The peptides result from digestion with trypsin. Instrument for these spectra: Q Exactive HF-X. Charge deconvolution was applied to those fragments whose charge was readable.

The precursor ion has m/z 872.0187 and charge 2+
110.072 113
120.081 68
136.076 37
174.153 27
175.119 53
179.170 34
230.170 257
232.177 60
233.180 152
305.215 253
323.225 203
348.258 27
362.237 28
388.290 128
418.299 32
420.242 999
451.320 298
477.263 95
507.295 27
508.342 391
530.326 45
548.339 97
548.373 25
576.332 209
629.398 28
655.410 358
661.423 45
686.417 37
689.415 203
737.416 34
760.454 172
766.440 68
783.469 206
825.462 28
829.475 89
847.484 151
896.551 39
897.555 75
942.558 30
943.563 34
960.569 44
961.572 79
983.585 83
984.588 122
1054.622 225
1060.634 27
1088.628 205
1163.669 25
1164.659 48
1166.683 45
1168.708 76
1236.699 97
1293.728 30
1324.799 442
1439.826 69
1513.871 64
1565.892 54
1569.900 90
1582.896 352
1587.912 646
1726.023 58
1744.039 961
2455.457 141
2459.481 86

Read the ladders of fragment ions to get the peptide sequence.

The uncharged mass of the precursor at m/z 872.0187 (2+) is 1742.023 Da.

For the y series, read from the C-terminus and start from water plus a proton (19.018):
y1 451.320: +432.302 = K(+304.21)
y2 508.342: +57.022 = G
y3 655.410: +147.068 = F
y4 783.469: +128.059 = Q
y5 896.551: +113.082 = L/I
y6 983.585: +87.034 = S
y7 1054.622: +71.037 = A
Between the last y ion and the whole peptide (MH+): 688.41 = unidentified residues

b-ion series, N-terminus onward, starting at 1.007 (a proton):
b1 420.242: +419.235 = tentatively D, after taking off the terminal +304.21
b2 477.263: +57.021 = G
b3 576.332: +99.069 = V
b4 689.415: +113.083 = L/I
b5 760.454: +71.039 = A
b6 847.484: +87.030 = S
b7 960.569: +113.085 = L/I
b8 1088.628: +128.059 = Q
Remaining mass between the last b ion and MH+ - H2O: 636.39 = unidentified residues

So far the sequence reads {419.235}GVLASLQFGK[TMTpro], with masses in place of the unread parts. L is written for L/I.

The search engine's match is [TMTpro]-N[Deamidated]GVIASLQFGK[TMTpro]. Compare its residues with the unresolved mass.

419.235 Da is [TMTpro]-N[Deamidated], whose residues add up to 419.234.
Whole peptide: calculated 1742.022 Da, measured 1742.023.

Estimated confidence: very strong
Peak annotations: {"451.320": "y1+", "508.342": "y2+", "655.410": "y3+", "783.469": "y4+", "896.551": "y5+", "983.585": "y6+", "1054.622": "y7+", "420.242": "b1+", "477.263": "b2+", "576.332": "b3+", "689.415": "b4+", "760.454": "b5+", "847.484": "b6+", "960.569": "b7+", "1088.628": "b8+", "766.440": "y4-NH3+", "829.475": "b6-H2O+", "942.558": "b7-H2O+", "548.339": "a3+", "661.423": "a4+", "1060.634": "a8+", "120.081": "F immonium", "305.215": "cleaved tag", "943.563": "b7-H2O+ isotope"}